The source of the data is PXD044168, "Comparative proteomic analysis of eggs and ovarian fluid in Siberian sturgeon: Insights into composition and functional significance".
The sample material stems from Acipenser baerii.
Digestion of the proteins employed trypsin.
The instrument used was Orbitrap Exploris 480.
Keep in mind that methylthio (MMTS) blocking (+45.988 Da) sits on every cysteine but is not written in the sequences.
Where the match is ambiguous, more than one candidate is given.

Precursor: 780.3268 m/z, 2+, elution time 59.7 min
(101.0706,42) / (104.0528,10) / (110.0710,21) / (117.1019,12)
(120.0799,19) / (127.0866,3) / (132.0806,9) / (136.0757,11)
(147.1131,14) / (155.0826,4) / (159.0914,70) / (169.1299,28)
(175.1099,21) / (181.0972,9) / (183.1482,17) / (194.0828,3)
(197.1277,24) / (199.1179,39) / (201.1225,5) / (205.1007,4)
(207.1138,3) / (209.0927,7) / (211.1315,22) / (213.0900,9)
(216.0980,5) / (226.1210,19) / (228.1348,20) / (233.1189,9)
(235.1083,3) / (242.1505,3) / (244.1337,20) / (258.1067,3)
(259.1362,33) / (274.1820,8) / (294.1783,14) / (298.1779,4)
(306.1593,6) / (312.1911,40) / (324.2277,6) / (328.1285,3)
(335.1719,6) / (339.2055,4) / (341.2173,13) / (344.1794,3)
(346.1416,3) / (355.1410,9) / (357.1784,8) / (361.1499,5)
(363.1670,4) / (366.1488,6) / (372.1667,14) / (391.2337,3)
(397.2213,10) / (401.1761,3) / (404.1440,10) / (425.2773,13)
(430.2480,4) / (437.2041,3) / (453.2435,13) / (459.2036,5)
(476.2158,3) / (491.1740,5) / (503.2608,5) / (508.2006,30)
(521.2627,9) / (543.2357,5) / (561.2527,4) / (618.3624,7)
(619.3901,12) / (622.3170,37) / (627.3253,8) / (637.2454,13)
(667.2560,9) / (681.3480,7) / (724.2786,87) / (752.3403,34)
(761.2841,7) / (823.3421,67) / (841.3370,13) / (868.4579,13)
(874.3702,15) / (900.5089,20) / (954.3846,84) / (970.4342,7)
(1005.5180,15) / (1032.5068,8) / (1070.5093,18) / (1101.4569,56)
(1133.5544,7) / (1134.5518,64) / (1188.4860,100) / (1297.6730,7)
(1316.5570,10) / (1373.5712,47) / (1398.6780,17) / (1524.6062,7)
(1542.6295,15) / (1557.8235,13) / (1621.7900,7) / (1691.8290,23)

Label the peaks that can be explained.
mz,ion
508.2006,y4
637.2454,y5
724.2786,y6
823.3421,y7
954.3846,y8
1101.4569,y9
1188.4860,y10
1316.5570,y11
1373.5712,y12
372.1667,b3
459.2036,b4
404.1440,y3-NH3
491.1740,y4-NH3
355.1410,b3-NH3
363.1670,int QSF
366.1488,int SFM
101.0706,Q immonium
104.0528,M immonium
120.0799,F immonium
159.0914,W immonium

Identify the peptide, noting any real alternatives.
- WGQSFMVSESPCR	99%